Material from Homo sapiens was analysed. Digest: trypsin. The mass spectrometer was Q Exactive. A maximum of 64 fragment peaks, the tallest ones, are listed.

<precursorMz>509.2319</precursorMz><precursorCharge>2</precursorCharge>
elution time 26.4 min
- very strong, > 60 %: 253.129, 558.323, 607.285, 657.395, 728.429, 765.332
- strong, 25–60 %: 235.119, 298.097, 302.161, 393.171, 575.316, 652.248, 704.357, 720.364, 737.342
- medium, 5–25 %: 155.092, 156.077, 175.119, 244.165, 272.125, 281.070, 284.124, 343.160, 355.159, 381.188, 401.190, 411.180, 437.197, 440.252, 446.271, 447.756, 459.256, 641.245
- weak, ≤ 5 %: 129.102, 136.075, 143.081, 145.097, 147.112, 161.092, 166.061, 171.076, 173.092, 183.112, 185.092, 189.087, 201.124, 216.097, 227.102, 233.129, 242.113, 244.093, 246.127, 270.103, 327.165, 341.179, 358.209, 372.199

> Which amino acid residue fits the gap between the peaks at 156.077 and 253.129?
The gap amounts to 97.052; the matching residue is proline (P) at residue mass 97.053.

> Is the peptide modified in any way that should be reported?
Yes. Mods: carbamidomethylation on C2.

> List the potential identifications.
1) HC[Carbamidomethyl]LPEGAPH, probability 98%

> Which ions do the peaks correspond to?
{"156.077": "y1", "227.102": "internal PE", "235.119": "y2-H2O", "253.129": "y2", "270.103": "a2", "284.124": "internal PEG", "298.097": "b2", "355.159": "internal PEGA", "381.188": "y4", "393.171": "b3-H2O", "411.180": "b3", "607.285": "y6", "720.364": "y7", "737.342": "a7", "765.332": "b7"}